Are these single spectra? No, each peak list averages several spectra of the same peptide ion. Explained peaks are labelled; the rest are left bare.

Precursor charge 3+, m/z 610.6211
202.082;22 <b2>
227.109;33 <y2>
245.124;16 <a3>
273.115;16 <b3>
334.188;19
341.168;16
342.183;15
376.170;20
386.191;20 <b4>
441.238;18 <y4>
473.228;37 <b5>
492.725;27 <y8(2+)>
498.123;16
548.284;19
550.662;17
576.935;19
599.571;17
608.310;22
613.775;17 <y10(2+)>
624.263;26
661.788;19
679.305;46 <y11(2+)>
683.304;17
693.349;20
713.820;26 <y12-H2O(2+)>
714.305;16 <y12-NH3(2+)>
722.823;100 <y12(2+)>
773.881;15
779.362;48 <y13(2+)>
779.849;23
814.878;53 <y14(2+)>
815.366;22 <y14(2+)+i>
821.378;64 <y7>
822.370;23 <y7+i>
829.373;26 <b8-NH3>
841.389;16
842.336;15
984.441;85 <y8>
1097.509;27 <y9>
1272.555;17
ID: SNAISMELYENHLTAH
Confidence: high
Lower-ranked matches: n/a
Monoisotopic mass: 1828.8414 Da | Bond coverage: 10 of 15 | Order not fixed by the main ion series: S1-N2, E10-H12, L13-T14, A15-H16

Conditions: Sample from Zea mays. Ion dissociation was performed by CID.